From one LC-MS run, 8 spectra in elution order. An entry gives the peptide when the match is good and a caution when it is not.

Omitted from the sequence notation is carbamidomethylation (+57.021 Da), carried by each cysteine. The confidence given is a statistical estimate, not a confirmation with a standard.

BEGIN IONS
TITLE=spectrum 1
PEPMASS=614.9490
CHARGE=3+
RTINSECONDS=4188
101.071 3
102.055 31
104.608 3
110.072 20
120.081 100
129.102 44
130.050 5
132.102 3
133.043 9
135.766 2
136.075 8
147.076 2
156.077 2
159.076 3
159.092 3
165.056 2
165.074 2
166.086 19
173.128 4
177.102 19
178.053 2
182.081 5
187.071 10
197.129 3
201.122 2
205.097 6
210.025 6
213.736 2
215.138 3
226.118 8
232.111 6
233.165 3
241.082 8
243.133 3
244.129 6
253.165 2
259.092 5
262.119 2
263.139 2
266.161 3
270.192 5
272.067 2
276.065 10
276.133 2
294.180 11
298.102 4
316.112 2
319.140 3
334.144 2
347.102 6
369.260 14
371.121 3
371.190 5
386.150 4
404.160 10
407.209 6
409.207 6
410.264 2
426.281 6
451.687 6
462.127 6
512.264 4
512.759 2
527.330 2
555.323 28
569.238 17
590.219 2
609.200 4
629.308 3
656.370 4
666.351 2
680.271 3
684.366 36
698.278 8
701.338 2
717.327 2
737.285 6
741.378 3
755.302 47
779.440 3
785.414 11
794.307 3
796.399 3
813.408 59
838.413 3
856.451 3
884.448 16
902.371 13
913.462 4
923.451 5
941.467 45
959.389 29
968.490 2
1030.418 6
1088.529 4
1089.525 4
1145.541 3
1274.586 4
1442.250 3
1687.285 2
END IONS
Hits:
  RLVGEEEAGFGECDKF | very strong
Explained intensity: 75%; Organism: Homo sapiens
Fragment annotation:
* 102.055 = Imm-E
* 120.081 = Imm-F
* 133.043 = Imm-C(cam)
* 159.076 = internal GE-CO
* 166.086 = y1
* 177.102 = internal GF-CO
* 187.071 = internal GE
* 205.097 = internal GF
* 241.082 = internal EE-H2O
* 244.129 = internal DK
* 253.165 = b2-NH3
* 259.092 = internal EE
* 262.119 = internal GFG
* 270.192 = b2
* 276.065 = internal CD
* 276.133 = internal AGF
* 294.180 = y2
* 298.102 = internal GEE-H2O
* 316.112 = internal GEE
* 347.102 = internal GEC
* 369.260 = b3
* 404.160 = internal CDK
* 407.209 = b7++
* 409.207 = y3
* 426.281 = b4
* 451.687 = y7++
* 462.127 = internal GECD
* 527.330 = a5
* 555.323 = b5
* 569.238 = y4
* 656.370 = a6
* 666.351 = b6-H2O
* 680.271 = y5-H2O
* 684.366 = b6
* 698.278 = y5
* 737.285 = y6-H2O
* 755.302 = y6
* 785.414 = a7
* 813.408 = b7
* 856.451 = a8
* 884.448 = b8
* 902.371 = y7
* 923.451 = b9-H2O
* 941.467 = b9
* 959.389 = y8
* 1030.418 = y9
* 1088.529 = b10
* 1089.525 = b10 isotope
* 1274.586 = b12

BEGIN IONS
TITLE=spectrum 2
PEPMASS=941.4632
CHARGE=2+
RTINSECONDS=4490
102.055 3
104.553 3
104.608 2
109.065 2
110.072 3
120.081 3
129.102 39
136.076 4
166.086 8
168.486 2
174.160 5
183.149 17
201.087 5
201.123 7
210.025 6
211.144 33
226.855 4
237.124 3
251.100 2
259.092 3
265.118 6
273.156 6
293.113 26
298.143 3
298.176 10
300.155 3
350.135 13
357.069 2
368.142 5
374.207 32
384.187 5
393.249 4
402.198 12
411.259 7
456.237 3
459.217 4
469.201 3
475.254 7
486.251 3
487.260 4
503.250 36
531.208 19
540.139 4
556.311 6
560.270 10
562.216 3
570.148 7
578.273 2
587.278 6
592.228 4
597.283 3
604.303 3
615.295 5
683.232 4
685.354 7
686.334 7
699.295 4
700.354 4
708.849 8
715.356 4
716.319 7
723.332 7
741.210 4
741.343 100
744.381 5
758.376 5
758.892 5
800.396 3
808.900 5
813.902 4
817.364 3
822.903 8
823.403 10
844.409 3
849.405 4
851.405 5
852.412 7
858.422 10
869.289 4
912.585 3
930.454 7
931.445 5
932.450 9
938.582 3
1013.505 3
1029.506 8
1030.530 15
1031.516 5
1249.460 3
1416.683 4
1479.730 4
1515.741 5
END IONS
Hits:
  SGKEGQ[+0.9840]ETLVKEEVEAF picked at isotope +1 | strong
Explained intensity: 19%; Organism: Homo sapiens
Fragment annotation:
* 102.055 = Imm-E
* 120.081 = Imm-F
* 166.086 = y1
* 237.124 = y2
* 273.156 = b3
* 384.187 = b4-H2O
* 402.198 = b4
* 459.217 = b5
* 699.295 = b7-H2O
* 708.849 = b13++
* 723.332 = y6
* 758.376 = b14++
* 813.902 = b15-H2O++
* 822.903 = b15++
* 823.403 = b15++ isotope
* 849.405 = b16-H2O++
* 851.405 = y7
* 852.412 = y7 isotope
* 858.422 = b16++
* 931.445 = b9
* 932.450 = precursor-NH3++
* 1416.683 = b13
* 1479.730 = y13
* 1515.741 = b14

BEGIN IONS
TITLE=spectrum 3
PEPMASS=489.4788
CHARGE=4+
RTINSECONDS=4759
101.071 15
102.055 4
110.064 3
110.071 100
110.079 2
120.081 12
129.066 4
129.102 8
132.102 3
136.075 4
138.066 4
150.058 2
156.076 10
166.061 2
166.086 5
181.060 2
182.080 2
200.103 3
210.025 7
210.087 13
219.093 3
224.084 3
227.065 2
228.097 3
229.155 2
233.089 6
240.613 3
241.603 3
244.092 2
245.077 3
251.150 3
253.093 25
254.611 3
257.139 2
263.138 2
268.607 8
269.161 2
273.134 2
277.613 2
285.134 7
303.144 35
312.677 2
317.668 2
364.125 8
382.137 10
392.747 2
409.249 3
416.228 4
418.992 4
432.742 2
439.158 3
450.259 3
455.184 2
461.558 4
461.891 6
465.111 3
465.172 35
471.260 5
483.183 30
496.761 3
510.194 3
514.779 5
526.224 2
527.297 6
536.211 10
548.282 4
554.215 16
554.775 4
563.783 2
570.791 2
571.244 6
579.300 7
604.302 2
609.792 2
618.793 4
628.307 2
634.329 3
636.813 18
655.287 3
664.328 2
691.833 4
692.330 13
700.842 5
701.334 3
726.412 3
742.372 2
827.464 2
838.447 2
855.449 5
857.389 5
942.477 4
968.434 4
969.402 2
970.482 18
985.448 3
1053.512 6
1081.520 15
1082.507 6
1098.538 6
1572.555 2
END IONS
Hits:
  HDETAQDEEDRVLIHF picked at isotope +1 | very strong
Explained intensity: 60%; Organism: Homo sapiens
Fragment annotation:
* 101.071 = Imm-Q
* 102.055 = Imm-E
* 110.071 = Imm-H
* 120.081 = Imm-F
* 166.086 = y1
* 200.103 = internal AQ
* 227.065 = internal DE-H2O
* 233.089 = b4-H2O++
* 244.092 = internal QD
* 245.077 = internal DE
* 251.150 = internal IH
* 253.093 = b2
* 268.607 = b5-H2O++
* 277.613 = b5++
* 285.134 = y2-H2O
* 303.144 = y2
* 364.125 = b3-H2O
* 382.137 = b3
* 392.747 = y6++
* 416.228 = y3
* 450.259 = y7++
* 465.172 = b4-H2O
* 483.183 = b4
* 514.779 = y8++
* 526.224 = a5
* 536.211 = b5-H2O
* 554.215 = b5
* 570.791 = y9-NH3++
* 579.300 = y9++
* 636.813 = y10++
* 691.833 = y11-H2O++
* 692.330 = y11-NH3++
* 700.842 = y11++

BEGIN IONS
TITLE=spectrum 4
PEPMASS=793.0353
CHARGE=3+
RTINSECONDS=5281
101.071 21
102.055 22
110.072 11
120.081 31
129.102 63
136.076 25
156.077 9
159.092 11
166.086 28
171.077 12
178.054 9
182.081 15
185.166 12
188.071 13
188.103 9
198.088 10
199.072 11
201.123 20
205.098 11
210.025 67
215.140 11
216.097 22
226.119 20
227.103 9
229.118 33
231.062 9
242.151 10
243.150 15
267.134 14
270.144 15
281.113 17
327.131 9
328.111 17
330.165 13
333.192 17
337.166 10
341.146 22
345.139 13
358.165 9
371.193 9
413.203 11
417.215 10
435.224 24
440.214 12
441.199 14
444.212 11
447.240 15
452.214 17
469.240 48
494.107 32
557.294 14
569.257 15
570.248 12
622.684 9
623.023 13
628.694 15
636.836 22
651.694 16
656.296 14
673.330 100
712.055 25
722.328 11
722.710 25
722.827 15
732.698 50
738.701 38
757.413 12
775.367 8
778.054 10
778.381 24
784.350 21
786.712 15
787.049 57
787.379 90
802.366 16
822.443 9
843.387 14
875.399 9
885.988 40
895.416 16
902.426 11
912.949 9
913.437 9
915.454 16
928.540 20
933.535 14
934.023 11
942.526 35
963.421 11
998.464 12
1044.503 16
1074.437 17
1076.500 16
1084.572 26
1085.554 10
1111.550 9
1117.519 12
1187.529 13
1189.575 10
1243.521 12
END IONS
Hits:
  QSELESCKELQELEPENKW picked at isotope +1 | moderate
  QSELESCKELQ[+0.9840]ELEPENKW | very weak
The 1 Da shift has two readings: isotope or deamidation.
Organism: Homo sapiens
Fragment annotation under the best match:
* 101.071 = a1
* 102.055 = Imm-E
* 159.092 = Imm-W
* 188.103 = a2
* 198.088 = b2-H2O
* 199.072 = b2-NH3
* 205.098 = y1
* 216.097 = b2
* 327.131 = b3-H2O
* 328.111 = b3-NH3
* 330.165 = internal SEL
* 333.192 = y2
* 337.166 = y5++
* 341.146 = internal PEN
* 345.139 = b3
* 371.193 = internal ELQ
* 440.214 = b4-H2O
* 441.199 = b4-NH3
* 447.240 = y3
* 469.240 = internal PENK
* 569.257 = b5-H2O
* 570.248 = b5-NH3
* 656.296 = b6-H2O
* 673.330 = y5
* 722.328 = b12-H2O++
* 722.827 = b12-NH3++
* 784.350 = y6-H2O
* 786.712 = precursor-H2O+++
* 787.049 = precursor-H2O+++ isotope
* 787.379 = precursor-H2O+++ 2nd isotope
* 802.366 = y6
* 843.387 = b14-H2O++
* 895.416 = y14++
* 915.454 = y7
* 1044.503 = y8
* 1074.437 = b9-NH3
* 1187.529 = b10-NH3

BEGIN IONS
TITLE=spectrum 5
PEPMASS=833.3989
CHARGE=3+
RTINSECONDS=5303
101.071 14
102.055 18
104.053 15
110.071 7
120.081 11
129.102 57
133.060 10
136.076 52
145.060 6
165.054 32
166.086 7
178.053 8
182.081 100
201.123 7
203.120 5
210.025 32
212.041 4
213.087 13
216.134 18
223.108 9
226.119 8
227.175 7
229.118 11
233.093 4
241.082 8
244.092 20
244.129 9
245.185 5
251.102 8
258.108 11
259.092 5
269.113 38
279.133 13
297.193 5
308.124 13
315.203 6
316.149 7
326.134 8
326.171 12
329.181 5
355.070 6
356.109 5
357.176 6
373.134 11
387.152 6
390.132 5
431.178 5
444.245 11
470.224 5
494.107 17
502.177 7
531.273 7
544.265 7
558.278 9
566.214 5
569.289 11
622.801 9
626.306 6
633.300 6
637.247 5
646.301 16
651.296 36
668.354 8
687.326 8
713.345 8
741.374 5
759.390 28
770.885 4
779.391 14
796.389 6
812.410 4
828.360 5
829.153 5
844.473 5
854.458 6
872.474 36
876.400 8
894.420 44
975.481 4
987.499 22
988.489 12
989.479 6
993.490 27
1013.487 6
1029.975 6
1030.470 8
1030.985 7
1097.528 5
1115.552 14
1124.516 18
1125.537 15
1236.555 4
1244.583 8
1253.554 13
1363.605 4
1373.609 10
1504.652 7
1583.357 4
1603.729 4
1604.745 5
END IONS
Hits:
  SKVESDLLDQEEMVDKPDIGSY picked at isotope +1 | strong
Explained intensity: 68%; Organism: Homo sapiens
Fragment annotation:
* 101.071 = Imm-Q
* 102.055 = Imm-E
* 104.053 = Imm-M
* 136.076 = Imm-Y
* 145.060 = internal GS
* 182.081 = y1
* 201.123 = internal VE-CO
* 213.087 = internal PD
* 216.134 = b2
* 227.175 = internal LL
* 229.118 = internal VE
* 241.082 = internal EE-H2O
* 244.092 = internal DQ
* 244.129 = internal DK
* 251.102 = y2-H2O
* 258.108 = internal QE
* 259.092 = internal EE
* 269.113 = y2
* 297.193 = b3-H2O
* 308.124 = y3-H2O
* 315.203 = b3
* 316.149 = internal VES
* 326.134 = y3
* 326.171 = internal PDI
* 357.176 = internal LDQ
* 373.134 = internal DQE
* 387.152 = internal QEE
* 390.132 = internal EEM
* 431.178 = internal VESD
* 444.245 = b4
* 470.224 = internal PDIGS
* 502.177 = internal DQEE
* 531.273 = b5
* 558.278 = b10++
* 622.801 = b11++
* 646.301 = b6
* 651.296 = y6
* 687.326 = b12++
* 741.374 = b7-H2O
* 759.390 = b7
* 779.391 = y7
* 844.473 = a8
* 854.458 = b8-H2O
* 872.474 = b8
* 876.400 = y8-H2O
* 894.420 = y8
* 975.481 = y9-H2O
* 987.499 = b9
* 993.490 = y9
* 1029.975 = b18++
* 1030.470 = b18++ isotope
* 1097.528 = b10-H2O
* 1115.552 = b10
* 1124.516 = y10
* 1236.555 = y11-NH3
* 1244.583 = b11
* 1253.554 = y11
* 1603.729 = b14
* 1604.745 = b14 isotope

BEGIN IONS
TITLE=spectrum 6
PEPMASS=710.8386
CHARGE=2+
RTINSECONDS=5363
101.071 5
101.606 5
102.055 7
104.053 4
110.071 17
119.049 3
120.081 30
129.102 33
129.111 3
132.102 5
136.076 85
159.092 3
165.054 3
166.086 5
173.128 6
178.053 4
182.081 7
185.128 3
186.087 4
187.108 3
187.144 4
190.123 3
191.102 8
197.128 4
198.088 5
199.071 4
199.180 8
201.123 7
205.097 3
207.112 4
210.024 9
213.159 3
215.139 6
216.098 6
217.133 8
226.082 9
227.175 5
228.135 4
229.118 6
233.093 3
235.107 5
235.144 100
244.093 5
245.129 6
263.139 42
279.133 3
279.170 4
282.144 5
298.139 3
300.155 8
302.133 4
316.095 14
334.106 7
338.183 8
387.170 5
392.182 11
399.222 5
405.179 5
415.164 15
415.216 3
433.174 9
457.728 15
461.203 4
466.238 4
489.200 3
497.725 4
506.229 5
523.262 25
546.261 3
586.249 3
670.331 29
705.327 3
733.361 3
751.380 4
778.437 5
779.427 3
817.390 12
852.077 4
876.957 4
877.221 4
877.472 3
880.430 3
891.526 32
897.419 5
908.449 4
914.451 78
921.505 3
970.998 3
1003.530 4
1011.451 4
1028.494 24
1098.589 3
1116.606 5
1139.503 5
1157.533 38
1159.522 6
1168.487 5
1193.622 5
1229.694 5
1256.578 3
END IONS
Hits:
  YVENPFFGQRY picked at isotope +1 | very strong
Explained intensity: 59%; Organism: Homo sapiens
Fragment annotation:
* 101.071 = Imm-Q
* 102.055 = Imm-E
* 120.081 = Imm-F
* 136.076 = Imm-Y
* 182.081 = y1
* 186.087 = internal GQ
* 201.123 = internal VE-CO
* 205.097 = internal FG
* 216.098 = internal EN-CO
* 226.082 = internal EN-H2O
* 229.118 = internal VE
* 235.144 = a2
* 244.093 = internal EN
* 245.129 = b2-H2O
* 263.139 = b2
* 338.183 = y2
* 392.182 = b3
* 457.728 = y7++
* 466.238 = y3
* 489.200 = b4-NH3
* 506.229 = b4
* 523.262 = y4
* 586.249 = b5-NH3
* 670.331 = y5
* 817.390 = y6
* 897.419 = b7
* 914.451 = y7
* 1028.494 = y8
* 1157.533 = y9

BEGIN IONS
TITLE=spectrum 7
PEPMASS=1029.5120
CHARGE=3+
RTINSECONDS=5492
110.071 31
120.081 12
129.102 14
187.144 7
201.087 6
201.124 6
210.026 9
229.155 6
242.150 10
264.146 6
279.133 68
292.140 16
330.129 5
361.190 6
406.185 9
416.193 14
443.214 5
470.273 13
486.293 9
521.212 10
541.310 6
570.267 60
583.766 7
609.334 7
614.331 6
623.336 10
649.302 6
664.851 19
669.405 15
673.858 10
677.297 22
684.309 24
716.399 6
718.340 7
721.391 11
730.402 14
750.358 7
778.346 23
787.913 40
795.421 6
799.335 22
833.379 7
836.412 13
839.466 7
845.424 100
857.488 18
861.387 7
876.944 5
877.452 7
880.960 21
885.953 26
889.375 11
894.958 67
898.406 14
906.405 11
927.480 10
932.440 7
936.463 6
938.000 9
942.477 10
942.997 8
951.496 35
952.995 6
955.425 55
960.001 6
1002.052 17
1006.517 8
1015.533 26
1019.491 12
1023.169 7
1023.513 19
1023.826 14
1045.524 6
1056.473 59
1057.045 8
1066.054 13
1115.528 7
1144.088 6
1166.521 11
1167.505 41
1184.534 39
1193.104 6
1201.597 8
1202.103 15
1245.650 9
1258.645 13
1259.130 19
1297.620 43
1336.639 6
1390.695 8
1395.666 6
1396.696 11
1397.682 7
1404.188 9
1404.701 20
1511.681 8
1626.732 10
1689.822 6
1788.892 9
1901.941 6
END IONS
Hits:
  AELRAKSTPSGFTLDDVIQTGVDNPGHPY picked at isotope +1 | very strong
Explained intensity: 76%; Organism: Homo sapiens
Fragment annotation:
* 110.071 = Imm-H
* 120.081 = Imm-F
* 201.087 = b2
* 242.150 = internal IQ
* 279.133 = y2
* 292.140 = internal PGH
* 330.129 = internal DDV
* 406.185 = internal NPGH
* 416.193 = y3
* 443.214 = internal LDDV
* 470.273 = b4
* 541.310 = b5
* 570.267 = y5
* 583.766 = y11-H2O++
* 614.331 = b12-H2O++
* 623.336 = b12++
* 649.302 = y12++
* 664.851 = b13-H2O++
* 669.405 = b6
* 673.858 = b13++
* 684.309 = y6
* 721.391 = b14-H2O++
* 730.402 = b14++
* 787.913 = b15++
* 799.335 = y7
* 836.412 = b16-H2O++
* 839.466 = b8-H2O
* 845.424 = b16++
* 857.488 = b8
* 885.953 = b17-H2O++
* 894.958 = b17++
* 898.406 = y8
* 942.997 = b18-NH3++
* 951.496 = b18++
* 955.425 = y9
* 1006.517 = b19-H2O++
* 1015.533 = b19++
* 1023.169 = precursor-H2O+++
* 1023.513 = precursor-NH3+++
* 1056.473 = y10
* 1057.045 = b20-H2O++
* 1066.054 = b20++
* 1144.088 = b22++
* 1166.521 = y11-H2O
* 1167.505 = y11-NH3
* 1184.534 = y11
* 1193.104 = b23-NH3++
* 1201.597 = b23++
* 1202.103 = b23++ isotope
* 1245.650 = b12
* 1258.645 = b24++
* 1297.620 = y12
* 1395.666 = b27-NH3++
* 1396.696 = y13
* 1404.188 = b27++
* 1404.701 = b27++ isotope
* 1626.732 = y15
* 1689.822 = b16
* 1788.892 = b17

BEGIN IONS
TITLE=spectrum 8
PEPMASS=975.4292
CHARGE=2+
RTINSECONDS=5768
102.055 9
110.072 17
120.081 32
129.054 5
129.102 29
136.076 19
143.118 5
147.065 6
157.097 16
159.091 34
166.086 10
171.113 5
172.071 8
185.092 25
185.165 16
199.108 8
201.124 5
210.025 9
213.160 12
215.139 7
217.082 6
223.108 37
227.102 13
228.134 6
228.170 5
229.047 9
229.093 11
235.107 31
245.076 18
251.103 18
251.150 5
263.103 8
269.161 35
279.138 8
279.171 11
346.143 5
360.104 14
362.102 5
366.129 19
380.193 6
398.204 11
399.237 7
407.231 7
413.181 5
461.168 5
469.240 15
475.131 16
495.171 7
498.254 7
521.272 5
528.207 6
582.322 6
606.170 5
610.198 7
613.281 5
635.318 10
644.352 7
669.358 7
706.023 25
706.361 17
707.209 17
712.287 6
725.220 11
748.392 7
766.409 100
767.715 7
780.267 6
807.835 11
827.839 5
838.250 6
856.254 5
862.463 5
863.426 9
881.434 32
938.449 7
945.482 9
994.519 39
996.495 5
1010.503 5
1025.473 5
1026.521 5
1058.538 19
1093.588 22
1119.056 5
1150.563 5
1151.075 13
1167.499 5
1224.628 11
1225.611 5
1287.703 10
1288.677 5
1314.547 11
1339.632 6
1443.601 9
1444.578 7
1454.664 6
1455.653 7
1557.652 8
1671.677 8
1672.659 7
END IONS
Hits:
  SYDEDDMVLDPSLAEHL picked at isotope +1 | very strong
Explained intensity: 45%; Organism: Homo sapiens
Fragment annotation:
* 102.055 = Imm-E
* 110.072 = Imm-H
* 136.076 = Imm-Y
* 223.108 = a2
* 251.103 = b2
* 251.150 = y2-H2O
* 269.161 = y2
* 346.143 = internal DMV
* 360.104 = internal DED
* 362.102 = internal DDM
* 366.129 = b3
* 380.193 = y3-H2O
* 398.204 = y3
* 461.168 = internal DDMV
* 469.240 = y4
* 475.131 = internal DEDD
* 495.171 = b4
* 498.254 = internal PSLAE
* 582.322 = y5
* 610.198 = b5
* 635.318 = internal PSLAEH
* 669.358 = y6
* 707.209 = b6-H2O
* 725.220 = b6
* 748.392 = y7-H2O
* 766.409 = y7
* 838.250 = b7-H2O
* 863.426 = y8-H2O
* 881.434 = y8
* 994.519 = y9
* 1093.588 = y10
* 1224.628 = y11

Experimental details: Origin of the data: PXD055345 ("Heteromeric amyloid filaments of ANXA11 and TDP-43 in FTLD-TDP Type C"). The sample was prepared from Homo sapiens. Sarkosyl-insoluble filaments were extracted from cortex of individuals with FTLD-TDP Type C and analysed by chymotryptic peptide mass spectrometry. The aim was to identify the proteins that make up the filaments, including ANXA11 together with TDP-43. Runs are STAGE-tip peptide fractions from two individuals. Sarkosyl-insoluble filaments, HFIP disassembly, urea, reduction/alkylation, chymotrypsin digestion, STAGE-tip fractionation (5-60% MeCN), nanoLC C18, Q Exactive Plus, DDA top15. The proteins had been digested by chymotrypsin. Instrument used: Q Exactive Plus. Fragmentation used: HCD.